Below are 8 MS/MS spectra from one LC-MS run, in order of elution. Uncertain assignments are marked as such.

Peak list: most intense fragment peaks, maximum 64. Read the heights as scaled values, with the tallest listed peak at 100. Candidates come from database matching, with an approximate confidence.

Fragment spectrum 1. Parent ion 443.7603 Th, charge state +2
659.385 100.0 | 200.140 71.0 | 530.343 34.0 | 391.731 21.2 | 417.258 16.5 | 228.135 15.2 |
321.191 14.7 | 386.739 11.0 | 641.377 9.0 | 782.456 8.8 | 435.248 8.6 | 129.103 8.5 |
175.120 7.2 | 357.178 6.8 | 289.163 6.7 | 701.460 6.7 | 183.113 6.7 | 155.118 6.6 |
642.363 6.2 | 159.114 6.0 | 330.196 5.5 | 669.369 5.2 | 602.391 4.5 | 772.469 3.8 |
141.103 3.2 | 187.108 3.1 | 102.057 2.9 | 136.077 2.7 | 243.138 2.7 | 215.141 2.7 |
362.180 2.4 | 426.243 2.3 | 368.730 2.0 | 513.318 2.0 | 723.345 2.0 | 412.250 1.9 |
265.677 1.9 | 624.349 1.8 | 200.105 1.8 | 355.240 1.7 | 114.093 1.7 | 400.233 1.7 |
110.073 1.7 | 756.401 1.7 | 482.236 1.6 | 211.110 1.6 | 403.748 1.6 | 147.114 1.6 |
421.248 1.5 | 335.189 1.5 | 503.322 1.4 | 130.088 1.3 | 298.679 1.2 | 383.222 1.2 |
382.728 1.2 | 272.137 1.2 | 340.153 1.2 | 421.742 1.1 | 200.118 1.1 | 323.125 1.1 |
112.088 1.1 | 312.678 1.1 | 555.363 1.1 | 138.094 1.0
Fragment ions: 175.120 [y1], 289.163 [y2], 417.258 [y3], 530.343 [y4], 265.677 [y4(2+)], 659.385 [y5], 330.196 [y5(2+)], 772.469 [y6], 386.739 [y6(2+)], 228.135 [b2], 357.178 [b3], 272.137 [y2-NH3], 400.233 [y3-NH3], 513.318 [y4-NH3], 641.377 [y5-H2O], 642.363 [y5-NH3], 321.191 [y5-H2O(2+)], 211.110 [b2-NH3], 340.153 [b3-NH3], 200.140 [a2], 435.248 [precursor-NH3(2+)], 102.057 [imm E], 112.088 [imm R-NH3]
Candidates:
1. NIEIKNR, probability 95%
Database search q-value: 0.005

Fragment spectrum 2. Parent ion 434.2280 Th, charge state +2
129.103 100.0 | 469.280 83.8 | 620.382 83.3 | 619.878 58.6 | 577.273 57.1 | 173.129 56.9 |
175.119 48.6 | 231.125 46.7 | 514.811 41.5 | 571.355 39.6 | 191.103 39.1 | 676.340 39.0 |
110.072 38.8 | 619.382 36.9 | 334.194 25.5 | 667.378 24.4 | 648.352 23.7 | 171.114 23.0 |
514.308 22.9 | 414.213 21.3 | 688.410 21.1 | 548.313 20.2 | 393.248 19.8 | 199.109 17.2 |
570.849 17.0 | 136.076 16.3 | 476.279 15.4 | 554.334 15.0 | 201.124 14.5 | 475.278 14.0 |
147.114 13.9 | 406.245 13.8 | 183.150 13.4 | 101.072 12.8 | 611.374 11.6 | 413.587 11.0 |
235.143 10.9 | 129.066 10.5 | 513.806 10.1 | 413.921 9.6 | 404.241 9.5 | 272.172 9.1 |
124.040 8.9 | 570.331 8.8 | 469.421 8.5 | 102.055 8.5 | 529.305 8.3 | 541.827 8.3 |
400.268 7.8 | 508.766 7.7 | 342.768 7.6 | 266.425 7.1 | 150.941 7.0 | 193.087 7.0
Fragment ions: -
Candidates: not identified

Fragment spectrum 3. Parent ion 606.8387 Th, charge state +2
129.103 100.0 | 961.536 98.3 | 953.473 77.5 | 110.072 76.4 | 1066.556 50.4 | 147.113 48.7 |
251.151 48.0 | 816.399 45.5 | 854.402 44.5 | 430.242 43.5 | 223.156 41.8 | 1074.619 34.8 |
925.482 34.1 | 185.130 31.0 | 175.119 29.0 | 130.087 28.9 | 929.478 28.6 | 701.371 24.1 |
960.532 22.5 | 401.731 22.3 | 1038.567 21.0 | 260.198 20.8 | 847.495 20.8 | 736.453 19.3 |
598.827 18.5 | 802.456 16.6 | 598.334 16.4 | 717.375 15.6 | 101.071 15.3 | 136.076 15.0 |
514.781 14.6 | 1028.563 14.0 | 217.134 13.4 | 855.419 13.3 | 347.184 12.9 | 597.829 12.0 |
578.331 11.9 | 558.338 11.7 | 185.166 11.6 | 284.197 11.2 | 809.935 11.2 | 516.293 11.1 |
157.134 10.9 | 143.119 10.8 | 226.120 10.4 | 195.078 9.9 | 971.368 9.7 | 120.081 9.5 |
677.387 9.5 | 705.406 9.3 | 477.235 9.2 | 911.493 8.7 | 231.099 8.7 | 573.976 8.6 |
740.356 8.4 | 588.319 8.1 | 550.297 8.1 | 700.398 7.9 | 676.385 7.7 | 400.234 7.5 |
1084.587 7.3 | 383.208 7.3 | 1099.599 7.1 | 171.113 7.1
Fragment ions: 175.119 [y1], 516.293 [y6], 701.371 [y8], 816.399 [y9], 929.478 [y10], 1028.563 [y11], 514.781 [y11(2+)], 1099.599 [y12], 550.297 [y12(2+)], 185.130 [b2], 284.197 [b3], 1038.567 [b12], 157.134 [a2], 597.829 [precursor-H2O(2+)], 598.334 [precursor-NH3(2+)], 101.071 [imm Q]
Candidates:
1. IAVIDGQGGGIGR, probability 85%
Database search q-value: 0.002

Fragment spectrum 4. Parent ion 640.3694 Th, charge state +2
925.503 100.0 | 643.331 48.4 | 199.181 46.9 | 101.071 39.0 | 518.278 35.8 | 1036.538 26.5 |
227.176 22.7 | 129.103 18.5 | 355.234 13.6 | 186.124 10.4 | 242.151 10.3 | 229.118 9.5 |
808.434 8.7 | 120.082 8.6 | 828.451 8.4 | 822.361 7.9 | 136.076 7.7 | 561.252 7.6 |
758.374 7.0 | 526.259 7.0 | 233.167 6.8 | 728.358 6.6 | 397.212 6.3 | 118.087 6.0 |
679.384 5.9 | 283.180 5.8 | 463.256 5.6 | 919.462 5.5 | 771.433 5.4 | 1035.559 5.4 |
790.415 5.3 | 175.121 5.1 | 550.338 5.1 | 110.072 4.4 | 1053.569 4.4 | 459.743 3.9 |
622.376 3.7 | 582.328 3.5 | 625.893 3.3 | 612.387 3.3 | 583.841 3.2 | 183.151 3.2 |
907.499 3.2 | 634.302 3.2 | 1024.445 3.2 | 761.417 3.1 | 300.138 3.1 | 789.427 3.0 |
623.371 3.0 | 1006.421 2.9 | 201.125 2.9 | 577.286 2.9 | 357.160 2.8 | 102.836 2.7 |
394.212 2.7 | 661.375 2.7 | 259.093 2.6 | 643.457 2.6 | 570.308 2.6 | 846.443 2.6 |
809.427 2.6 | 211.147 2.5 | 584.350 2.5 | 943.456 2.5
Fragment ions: -
Candidates: not identified

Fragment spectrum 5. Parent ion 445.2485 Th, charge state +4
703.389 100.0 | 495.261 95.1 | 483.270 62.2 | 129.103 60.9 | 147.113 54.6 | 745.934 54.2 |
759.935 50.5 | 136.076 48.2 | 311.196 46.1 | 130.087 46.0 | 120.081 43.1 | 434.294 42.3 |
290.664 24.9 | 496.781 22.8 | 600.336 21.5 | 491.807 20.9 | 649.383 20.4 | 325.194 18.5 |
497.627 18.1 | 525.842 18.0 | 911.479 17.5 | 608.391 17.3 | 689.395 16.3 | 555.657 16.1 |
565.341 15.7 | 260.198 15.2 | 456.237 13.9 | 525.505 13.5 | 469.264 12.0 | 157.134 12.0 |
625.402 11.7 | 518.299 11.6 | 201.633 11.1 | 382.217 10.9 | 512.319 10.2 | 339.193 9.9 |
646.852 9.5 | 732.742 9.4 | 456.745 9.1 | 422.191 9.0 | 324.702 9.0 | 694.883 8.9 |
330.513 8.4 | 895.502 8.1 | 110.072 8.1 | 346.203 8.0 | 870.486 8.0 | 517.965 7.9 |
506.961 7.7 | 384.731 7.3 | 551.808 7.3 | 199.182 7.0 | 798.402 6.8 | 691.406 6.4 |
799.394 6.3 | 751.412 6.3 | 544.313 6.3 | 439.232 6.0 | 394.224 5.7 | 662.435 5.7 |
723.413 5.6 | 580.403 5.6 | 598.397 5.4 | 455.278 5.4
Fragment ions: -
Candidates: not identified

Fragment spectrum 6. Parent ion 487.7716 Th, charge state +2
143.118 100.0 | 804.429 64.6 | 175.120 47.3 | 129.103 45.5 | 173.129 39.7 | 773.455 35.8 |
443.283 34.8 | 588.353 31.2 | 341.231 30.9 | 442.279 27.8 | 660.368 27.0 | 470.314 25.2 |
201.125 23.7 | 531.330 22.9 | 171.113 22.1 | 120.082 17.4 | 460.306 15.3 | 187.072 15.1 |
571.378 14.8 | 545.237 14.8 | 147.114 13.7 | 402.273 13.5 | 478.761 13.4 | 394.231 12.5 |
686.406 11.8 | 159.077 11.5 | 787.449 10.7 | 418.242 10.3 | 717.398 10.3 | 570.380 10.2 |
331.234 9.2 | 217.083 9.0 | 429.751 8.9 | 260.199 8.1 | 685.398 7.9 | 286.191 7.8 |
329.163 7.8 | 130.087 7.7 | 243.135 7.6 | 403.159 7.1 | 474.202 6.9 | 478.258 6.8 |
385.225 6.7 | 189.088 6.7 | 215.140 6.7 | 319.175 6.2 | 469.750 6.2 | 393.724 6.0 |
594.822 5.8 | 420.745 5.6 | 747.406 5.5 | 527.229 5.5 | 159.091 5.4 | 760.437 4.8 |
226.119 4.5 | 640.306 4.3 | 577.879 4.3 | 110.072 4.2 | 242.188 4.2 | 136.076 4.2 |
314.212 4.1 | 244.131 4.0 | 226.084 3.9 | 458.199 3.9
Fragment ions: 147.114 [y1], 260.199 [y2], 331.234 [y3], 402.273 [y4], 588.353 [y5], 717.398 [y6], 804.429 [y7], 171.113 [b2], 129.103 [y1-H2O], 130.087 [y1-NH3], 242.188 [y2-H2O], 314.212 [y3-NH3], 143.118 [a2], 478.761 [precursor-H2O(2+)], 329.163 [internal-WAA], 474.202 [internal-SEWA], 159.091 [imm W]
Candidates:
1. GLSEWAAIK, probability 99%
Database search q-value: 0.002

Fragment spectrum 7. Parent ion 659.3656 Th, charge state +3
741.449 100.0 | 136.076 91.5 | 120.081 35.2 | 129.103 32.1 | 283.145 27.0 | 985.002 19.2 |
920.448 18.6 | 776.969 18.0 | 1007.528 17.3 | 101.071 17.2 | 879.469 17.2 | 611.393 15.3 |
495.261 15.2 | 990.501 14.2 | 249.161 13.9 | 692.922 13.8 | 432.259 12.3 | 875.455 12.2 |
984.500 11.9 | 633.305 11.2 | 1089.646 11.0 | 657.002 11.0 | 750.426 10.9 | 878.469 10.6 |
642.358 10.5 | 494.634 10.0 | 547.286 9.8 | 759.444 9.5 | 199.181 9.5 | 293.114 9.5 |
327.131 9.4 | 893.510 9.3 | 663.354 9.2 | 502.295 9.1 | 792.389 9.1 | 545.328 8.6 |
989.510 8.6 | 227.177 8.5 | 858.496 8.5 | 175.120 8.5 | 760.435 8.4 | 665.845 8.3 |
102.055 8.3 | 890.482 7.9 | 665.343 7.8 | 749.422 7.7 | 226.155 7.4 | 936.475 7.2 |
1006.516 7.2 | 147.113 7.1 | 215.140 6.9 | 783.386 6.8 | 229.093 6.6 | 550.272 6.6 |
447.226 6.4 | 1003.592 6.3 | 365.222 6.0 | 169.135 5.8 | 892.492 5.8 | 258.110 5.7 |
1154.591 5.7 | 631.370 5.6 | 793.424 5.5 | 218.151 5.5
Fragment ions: -
Candidates: not identified

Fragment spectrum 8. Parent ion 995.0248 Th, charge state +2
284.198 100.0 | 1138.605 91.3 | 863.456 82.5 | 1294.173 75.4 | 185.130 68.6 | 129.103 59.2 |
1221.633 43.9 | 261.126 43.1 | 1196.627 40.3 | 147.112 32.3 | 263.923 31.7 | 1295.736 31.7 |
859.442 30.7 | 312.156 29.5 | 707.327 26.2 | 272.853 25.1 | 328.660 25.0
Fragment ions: -
Candidates: not identified

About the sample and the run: This sample is of Desulfofundulus sp. TPOSR origin. The study asks which enzymes a newly isolated thermophilic sulfate reducer uses to oxidise methanol, since its methyl transferase operon is incomplete. Cells were grown with sulfate and methanol, ethanol or lactate as electron donor, in medium with or without cobalt and vitamin B12, and whole-cell proteomes were compared by label-free quantification. Sample conditions: strain: TPOSR (DSM 110707); genome: GCF_011393055.1; material: cells; treatment: lactate (20 mM) as electron donor; time: mid-exponential phase. Digested with trypsin. The instrument in this experiment was Orbitrap Exploris 480; ions were fragmented by HCD.